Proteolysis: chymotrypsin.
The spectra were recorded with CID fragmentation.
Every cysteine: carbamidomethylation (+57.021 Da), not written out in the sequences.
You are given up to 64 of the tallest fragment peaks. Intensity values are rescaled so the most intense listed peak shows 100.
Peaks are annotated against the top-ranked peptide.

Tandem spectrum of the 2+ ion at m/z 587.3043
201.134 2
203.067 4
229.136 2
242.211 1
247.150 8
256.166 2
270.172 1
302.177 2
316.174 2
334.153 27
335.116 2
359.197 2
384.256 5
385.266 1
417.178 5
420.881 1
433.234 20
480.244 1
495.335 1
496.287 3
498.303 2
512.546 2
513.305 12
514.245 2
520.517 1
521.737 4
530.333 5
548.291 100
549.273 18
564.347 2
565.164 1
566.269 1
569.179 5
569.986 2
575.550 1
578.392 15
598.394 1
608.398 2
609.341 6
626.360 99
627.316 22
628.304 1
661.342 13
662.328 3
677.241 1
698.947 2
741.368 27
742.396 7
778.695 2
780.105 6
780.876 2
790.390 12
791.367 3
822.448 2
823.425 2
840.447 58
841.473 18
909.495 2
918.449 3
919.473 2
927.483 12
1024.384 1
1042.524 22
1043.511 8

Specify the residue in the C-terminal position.
L/I, leucine or isoleucine.

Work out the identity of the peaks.
334.153: y(3) +SN[+0.9840]L; 433.234: y(4) +V; 661.342: y(6) +LD; 790.390: y(7) +E; 918.449: y(8) +Q; 256.166: b(3) +AAL; 626.360: b(6) +QEL; 741.368: b(7) +D; 840.447: b(8) +V; 927.483: b(9) +S; 1042.524: b(10) +N[+0.9840]; 609.341: b(6)-NH3; 822.448: b(8)-H2O; 823.425: b(8)-NH3; 909.495: b(9)-H2O; 203.067: int(SN[+0.9840]); 1043.511: b(10) iso1

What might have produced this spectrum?
* AALQELDVSN[+0.9840]L [0.98]

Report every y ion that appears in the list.
y3, y4, y6, y7 and y8.

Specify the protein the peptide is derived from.
Vasorin (VASN, Q6EMK4), residues 264 to 274.